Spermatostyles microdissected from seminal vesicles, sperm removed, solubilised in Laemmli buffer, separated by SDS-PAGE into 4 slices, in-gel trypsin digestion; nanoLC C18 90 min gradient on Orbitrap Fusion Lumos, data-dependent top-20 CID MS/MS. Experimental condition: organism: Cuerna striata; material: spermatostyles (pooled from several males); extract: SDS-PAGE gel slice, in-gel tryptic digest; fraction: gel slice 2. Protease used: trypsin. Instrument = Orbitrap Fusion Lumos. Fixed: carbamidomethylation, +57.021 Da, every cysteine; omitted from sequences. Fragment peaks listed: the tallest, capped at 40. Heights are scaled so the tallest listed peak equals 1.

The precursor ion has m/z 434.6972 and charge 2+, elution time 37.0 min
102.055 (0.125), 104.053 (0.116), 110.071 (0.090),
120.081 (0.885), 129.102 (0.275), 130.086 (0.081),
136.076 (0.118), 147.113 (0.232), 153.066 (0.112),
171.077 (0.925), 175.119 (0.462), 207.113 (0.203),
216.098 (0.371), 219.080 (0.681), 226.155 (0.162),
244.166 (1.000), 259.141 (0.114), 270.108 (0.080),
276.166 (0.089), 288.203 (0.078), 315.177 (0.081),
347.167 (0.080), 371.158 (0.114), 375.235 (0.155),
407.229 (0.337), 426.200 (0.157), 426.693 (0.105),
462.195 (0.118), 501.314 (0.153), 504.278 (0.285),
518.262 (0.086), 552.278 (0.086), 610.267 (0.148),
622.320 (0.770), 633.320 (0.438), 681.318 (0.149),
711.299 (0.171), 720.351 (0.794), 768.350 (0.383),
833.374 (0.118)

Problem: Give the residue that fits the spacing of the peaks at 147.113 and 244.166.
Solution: The distance between the peaks is 97.053, which fits the residue mass of proline (P), 97.053.

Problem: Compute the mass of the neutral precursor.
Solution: Neutral mass = 2 × (m/z − 1.00728) = 867.380 Da.

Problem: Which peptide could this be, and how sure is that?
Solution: DMSQYPK
Est. probability: 0.98

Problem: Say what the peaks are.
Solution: 104.05 (immonium M); 129.10 (y1-H2O); 130.09 (y1-NH3); 136.08 (immonium Y); 147.11 (y1); 219.08 (a2); 226.16 (y2-H2O); 244.17 (y2); 407.23 (y3); 518.26 (y4-NH3); 622.32 (y5)